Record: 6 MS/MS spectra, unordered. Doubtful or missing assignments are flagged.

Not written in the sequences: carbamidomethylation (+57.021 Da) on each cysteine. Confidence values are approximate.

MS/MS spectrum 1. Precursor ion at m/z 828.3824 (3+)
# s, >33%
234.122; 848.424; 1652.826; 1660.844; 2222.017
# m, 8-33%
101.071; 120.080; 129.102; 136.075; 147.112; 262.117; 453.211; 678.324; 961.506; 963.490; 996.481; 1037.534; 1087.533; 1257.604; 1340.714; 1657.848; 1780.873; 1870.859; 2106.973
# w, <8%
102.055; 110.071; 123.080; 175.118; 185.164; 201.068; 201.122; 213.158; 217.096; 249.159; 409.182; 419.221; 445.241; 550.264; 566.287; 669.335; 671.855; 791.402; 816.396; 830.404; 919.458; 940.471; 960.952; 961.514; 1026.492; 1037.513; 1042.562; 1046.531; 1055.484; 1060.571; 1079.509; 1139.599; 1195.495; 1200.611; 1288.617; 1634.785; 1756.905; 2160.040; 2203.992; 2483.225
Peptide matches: no peptide assigned

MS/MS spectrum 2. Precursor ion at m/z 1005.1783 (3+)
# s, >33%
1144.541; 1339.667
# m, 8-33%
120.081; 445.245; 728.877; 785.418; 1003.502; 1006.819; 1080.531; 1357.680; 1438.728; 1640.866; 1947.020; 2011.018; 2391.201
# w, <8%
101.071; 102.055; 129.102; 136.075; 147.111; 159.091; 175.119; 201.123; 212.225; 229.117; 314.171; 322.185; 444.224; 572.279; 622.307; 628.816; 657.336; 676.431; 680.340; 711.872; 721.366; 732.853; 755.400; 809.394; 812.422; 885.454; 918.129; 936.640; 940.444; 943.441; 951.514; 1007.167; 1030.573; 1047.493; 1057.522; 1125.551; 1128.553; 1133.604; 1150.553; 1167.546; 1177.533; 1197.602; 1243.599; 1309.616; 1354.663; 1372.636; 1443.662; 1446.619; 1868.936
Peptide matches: {"FQNAPRETLAQTVLAEVPTQM(+15.99)VSYFR picked at isotope +1": "probable"}
Order not fixed by the main ion series: F1-Q11, T19-V22, S23-Y24
Peak assignments: y1 175.12, y2 322.19, y4 572.28, y8 1047.49, y9 1144.54, y10 1243.60, y10^2+ 622.31, y11 1372.64, b11^2+ 628.82, b12 1357.68, b13^2+ 728.88, b14^2+ 785.42, b15 1640.87, b16^2+ 885.45, b12-H2O 1339.67, b13-H2O 1438.73, b15-NH3^2+ 812.42, int. TV 201.12, int. EV 229.12, int. LAE 314.17, imm Q 101.07, imm E 102.06, imm F 120.08, imm Y 136.08

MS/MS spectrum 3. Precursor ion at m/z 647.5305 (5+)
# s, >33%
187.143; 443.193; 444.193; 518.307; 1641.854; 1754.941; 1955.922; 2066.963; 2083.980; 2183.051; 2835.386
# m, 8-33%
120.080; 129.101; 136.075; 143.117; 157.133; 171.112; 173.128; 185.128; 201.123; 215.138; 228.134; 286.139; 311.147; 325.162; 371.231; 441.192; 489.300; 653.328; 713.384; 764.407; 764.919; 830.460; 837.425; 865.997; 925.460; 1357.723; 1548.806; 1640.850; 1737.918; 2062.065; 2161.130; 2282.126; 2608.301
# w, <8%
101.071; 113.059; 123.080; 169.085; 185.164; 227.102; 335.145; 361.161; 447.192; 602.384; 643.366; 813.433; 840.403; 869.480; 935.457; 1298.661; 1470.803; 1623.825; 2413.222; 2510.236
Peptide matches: none found

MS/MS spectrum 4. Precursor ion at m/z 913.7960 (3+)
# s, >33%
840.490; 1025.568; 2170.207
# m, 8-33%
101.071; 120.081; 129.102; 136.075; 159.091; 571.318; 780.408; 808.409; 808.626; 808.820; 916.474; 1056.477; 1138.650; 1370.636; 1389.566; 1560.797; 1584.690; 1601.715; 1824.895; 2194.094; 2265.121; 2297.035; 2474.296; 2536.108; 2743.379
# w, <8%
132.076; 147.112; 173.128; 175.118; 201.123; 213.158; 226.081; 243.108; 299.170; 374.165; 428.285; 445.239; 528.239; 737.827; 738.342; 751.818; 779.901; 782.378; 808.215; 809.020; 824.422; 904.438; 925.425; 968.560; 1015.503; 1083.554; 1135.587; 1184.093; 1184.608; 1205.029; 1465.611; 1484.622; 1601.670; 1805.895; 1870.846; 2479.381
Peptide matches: {"SSAQTAGSDNK(+68.03)NCLVLGQPGEALVVR": "outside chance"}
Peak assignments: y1 175.12, y8 840.49, y9 968.56, y10 1025.57, y11 1138.65, y20 2194.09, b4 374.17, b13 1389.57, b14^2+ 751.82, b15 1601.72, b6-H2O 528.24, b14-H2O 1484.62, b15-NH3 1584.69, int. LGQ 299.17, imm Q 101.07

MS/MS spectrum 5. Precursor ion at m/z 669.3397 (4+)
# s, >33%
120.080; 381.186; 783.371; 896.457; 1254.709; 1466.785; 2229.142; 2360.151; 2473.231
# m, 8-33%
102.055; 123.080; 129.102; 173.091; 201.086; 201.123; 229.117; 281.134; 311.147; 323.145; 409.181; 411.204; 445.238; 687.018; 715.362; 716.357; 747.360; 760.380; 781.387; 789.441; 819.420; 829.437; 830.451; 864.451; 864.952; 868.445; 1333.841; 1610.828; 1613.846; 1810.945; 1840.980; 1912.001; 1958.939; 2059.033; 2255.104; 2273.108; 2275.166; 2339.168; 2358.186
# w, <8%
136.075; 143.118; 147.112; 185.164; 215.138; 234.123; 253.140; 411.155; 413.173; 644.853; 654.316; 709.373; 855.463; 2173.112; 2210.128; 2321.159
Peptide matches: {"AELSEGK(+68.03)CAELEEELKTVTNNLK picked at isotope +1": "uncertain"}
Peak assignments: y1 147.11, y7 789.44, y11^2+ 644.85, y12^2+ 709.37, y18^3+ 715.36, y19 2273.11, y20 2360.15, y21 2473.23, b2 201.09, y1-H2O 129.10, y19-H2O 2255.10, a2 173.09, imm E 102.06

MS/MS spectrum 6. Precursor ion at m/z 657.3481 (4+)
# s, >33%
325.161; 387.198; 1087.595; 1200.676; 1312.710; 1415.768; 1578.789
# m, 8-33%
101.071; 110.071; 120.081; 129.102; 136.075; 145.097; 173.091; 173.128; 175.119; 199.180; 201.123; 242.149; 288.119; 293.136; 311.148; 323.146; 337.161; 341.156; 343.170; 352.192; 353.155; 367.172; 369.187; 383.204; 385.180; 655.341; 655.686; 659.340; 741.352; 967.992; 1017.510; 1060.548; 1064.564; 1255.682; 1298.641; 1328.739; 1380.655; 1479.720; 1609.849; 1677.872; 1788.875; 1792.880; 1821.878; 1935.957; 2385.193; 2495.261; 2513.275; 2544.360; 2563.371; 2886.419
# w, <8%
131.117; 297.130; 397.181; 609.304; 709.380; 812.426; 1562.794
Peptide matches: {"IQTLHVLSGDM(+15.99)SQLPAGVRDFVAR": "probable"}
Order not fixed by the main ion series: T3-H5, S8-D10, P15-A23
Peak assignments: y1 175.12, y10 1087.60, y11 1200.68, y12 1328.74, y13 1415.77, y14 1562.79, y17 1821.88, y18^2+ 967.99, y19^2+ 1017.51, y22 2385.19, y23 2513.28, b2 242.15, b10 1064.56, b12 1298.64, y23-H2O 2495.26, imm Q 101.07, imm H 110.07, imm F 120.08

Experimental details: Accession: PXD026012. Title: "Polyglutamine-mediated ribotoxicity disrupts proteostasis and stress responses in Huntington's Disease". The study's record names Homo sapiens and Mus musculus. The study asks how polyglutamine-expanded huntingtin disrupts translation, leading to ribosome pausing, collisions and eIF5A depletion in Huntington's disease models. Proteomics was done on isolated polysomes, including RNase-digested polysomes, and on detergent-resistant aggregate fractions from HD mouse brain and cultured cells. Polysome or detergent-resistant aggregate proteins precipitated with methanol-chloroform, reduced, alkylated and trypsin digested in urea. Peptides were separated by nanoLC on a C18 EASY-Spray column and analysed by data-dependent MS/MS on a Q Exactive Plus or Orbitrap Elite. The digestion used trypsin. Where isotope peaks gave a fragment's charge, it was converted to its singly charged m/z.